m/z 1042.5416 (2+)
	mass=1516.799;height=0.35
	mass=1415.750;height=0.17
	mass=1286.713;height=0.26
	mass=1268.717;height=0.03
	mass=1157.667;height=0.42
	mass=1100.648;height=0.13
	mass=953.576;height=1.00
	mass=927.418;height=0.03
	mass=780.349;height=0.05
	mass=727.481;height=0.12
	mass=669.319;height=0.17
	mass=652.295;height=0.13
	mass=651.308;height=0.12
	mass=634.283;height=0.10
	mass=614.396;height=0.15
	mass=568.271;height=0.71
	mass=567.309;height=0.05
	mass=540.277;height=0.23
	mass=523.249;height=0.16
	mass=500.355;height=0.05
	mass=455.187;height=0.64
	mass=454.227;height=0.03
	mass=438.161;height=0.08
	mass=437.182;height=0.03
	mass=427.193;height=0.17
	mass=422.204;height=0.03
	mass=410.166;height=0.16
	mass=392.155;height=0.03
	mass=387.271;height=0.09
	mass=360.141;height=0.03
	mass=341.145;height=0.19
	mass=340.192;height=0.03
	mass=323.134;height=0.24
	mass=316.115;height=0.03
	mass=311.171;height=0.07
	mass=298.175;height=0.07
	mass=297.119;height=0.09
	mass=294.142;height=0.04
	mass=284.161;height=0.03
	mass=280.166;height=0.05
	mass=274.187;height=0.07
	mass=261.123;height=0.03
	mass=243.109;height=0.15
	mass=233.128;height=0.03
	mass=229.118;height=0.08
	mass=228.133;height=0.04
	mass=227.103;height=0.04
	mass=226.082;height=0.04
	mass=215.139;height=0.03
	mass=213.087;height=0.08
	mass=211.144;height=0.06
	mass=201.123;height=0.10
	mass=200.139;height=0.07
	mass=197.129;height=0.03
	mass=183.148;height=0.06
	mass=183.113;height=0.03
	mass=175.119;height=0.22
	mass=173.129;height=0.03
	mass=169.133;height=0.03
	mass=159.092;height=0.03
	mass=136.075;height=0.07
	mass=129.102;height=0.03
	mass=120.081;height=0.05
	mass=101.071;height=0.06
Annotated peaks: {"y1 +R": 175.119, "y2 +V": 274.187, "y3 +L": 387.271, "y4 +L": 500.355, "y5 +N": 614.396, "y6 +I": 727.481, "y8 +PE": 953.576, "y9 +F": 1100.648, "y10 +G": 1157.667, "y11 +E": 1286.713, "y12 +E": 1415.750, "y13 +T": 1516.799, "b2 +(pyro)-QT": 213.087, "b3 +Q": 341.145, "b4 +N": 455.187, "b5 +I": 568.271, "b6 +T": 669.319, "b3-H2O": 323.134, "b4-H2O": 437.182, "b4-NH3": 438.161, "b6-H2O": 651.308, "b6-NH3": 652.295, "b7-H2O": 780.349, "a4": 427.193, "a5": 540.277, "internal IT-H2O": 197.129, "internal NI-CO": 200.139, "internal IT": 215.139, "internal PE": 227.103, "internal NI": 228.133, "internal QN": 243.109, "internal EEG": 316.115, "internal TEE": 360.141, "internal PEIN": 454.227, "internal PEINL": 567.309, "immonium Q": 101.071, "immonium F": 120.081}
Ranking:
1) (pyro)-QTQNITEEGFPEINLLVR (99%)
Mods: cyclisation to pyroglutamate on the N-terminus; Calculated monoisotopic mass: 2083.0586 Da; Mass error: +4.8 ppm; Intensity explained: 81%; Bond coverage: 15 of 17; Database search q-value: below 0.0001; Protein: FACT complex subunit spt16 (dre4, Q8IRG6); Protein positions: 92-109; Taxon: Drosophila melanogaster; Measured neutral mass: 2083.069 Da; Residues the ladder does not order: Q1-T2, P11-E12

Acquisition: Sample origin: Drosophila melanogaster. Proteins were subjected to digestion with trypsin. Run on Q Exactive, fragmented with HCD.